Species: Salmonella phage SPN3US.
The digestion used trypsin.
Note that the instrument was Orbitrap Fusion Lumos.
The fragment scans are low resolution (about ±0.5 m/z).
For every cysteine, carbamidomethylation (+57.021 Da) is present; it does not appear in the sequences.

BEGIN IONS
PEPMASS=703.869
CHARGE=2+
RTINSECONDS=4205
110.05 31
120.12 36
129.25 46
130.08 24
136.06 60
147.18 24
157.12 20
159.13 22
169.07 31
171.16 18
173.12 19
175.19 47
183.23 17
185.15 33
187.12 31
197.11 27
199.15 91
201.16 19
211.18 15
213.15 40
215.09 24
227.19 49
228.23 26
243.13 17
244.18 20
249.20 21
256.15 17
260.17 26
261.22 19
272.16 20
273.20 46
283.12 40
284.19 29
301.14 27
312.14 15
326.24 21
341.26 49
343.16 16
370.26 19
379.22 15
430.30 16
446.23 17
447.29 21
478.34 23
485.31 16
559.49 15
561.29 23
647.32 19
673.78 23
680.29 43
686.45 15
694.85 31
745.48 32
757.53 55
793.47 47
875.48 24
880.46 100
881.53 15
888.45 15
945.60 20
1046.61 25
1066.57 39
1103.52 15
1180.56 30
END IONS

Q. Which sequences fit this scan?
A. LINWSLSDTTTR
Estimated confidence: 99%

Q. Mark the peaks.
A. y1-H2O 157.12 | W immonium 159.13 | y1 175.19 | a2 199.15 | b2 227.19 | b3 341.26 | y4 478.34 | y11(2+) 647.32 | y6 680.29 | parent-H2O(2+) 694.85 | y7 793.47 | y8 880.46 | y8 13C 881.53 | y9 1066.57 | y10 1180.56

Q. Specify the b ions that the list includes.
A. b2 and b3.

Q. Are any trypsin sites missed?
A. No missed cleavages.

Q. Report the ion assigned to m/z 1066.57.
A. m/z 1066.57 represents y9, namely the last 9 residues (WSLSDTTTR), charge 1+.